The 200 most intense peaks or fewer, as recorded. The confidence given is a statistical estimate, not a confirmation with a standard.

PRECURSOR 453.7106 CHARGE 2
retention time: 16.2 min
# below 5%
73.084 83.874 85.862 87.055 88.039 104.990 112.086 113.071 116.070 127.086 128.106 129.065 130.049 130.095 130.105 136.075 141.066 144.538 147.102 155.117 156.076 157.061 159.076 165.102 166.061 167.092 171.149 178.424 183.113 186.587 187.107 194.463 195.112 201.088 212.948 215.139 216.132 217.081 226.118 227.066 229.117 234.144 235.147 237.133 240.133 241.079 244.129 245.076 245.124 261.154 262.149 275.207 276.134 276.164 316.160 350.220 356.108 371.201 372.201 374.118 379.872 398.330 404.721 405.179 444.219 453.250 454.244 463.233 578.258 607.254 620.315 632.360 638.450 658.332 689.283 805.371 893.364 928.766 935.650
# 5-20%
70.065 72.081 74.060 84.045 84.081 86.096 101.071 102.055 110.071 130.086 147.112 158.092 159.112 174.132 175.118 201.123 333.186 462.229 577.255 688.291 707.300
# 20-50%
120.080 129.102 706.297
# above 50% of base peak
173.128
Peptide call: TVEDEASR (firm)
PTMs: none; Molecular formula: C35H59N11O17; Calculated mass: 905.4090 Da; Precursor error: -2.6 ppm; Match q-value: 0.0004; Source protein: TLN (MEDL_3170, A0A8S3PY79); Organism: Mytilus edulis; Order not shown by the fragments: none
Matched peaks:
  72.081 imm V
  73.084 imm V M+1
  74.060 a1
  84.045 imm E-18
  88.039 imm D
  102.055 imm E
  112.086 imm R-17
  141.066 internal-AS-18
  158.092 y1-17
  159.076 internal-AS
  173.128 a2
  174.132 a2 M+1
  175.118 y1
  183.113 b2-18
  201.088 internal-EA
  201.123 b2
  217.081 internal-ED-28
  227.066 internal-ED-18
  229.117 internal-VE
  245.076 internal-ED
  245.124 y2-17
  262.149 y2
  316.160 y3-17
  333.186 y3
  356.108 internal-EDE-18
  374.118 internal-EDE
  444.219 y4-18
  462.229 y4
  463.233 y4 M+1
  577.255 y5
  578.258 y5 M+1
  688.291 y6-18
  706.297 y6
  707.300 y6 M+1
  805.371 y7

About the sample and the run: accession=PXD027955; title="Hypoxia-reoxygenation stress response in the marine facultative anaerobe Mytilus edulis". The biological material was derived from Mytilus edulis. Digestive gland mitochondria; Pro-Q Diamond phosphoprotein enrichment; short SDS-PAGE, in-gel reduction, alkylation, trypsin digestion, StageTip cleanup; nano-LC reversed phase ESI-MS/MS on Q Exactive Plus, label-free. Recorded for this sample: material: digestive gland mitochondria; extract: phosphoprotein enrichment; treatment: normoxic control. The proteins had been digested by trypsin.